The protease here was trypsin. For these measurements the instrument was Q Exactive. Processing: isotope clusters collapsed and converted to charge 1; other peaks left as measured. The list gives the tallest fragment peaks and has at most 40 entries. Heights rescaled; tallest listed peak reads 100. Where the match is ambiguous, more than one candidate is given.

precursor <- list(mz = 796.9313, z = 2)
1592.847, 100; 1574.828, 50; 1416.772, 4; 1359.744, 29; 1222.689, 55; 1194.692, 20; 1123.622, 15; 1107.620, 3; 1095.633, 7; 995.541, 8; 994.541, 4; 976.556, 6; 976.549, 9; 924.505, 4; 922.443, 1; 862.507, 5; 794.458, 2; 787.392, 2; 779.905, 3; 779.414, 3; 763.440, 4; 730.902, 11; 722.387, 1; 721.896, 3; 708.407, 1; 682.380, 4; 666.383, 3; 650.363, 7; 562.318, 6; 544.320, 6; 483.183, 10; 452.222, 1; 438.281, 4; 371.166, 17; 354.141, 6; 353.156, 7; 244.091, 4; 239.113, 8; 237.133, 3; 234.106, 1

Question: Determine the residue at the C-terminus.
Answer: Residue: asparagine (N).

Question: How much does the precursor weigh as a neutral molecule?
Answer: 1591.848 Da, the result of (m/z minus 1.00728) times 2.

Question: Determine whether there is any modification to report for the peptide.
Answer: No, none to report.

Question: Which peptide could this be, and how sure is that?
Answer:
#1 APIRPDIVNFVHTN 0.99

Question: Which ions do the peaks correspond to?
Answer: y2 (234.106), internal VH (237.133), internal HT (239.113), y3-18 (353.156), y3-17 (354.141), y3 (371.166), b4 (438.281), y4-18 (452.222), b10^2 (562.318), b6 (650.363), b13-18^2 (721.896), b13-17^2 (722.387), b13^2 (730.902), b7 (763.440), b8 (862.507), b9 (976.556), a10 (1095.633), b10 (1123.622), a11 (1194.692), b11 (1222.689), b12 (1359.744), precursor (1592.847)

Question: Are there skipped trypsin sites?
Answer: There are none.

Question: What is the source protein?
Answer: Large ribosomal subunit protein uL4 (RPL4, P36578), residues 30 to 43.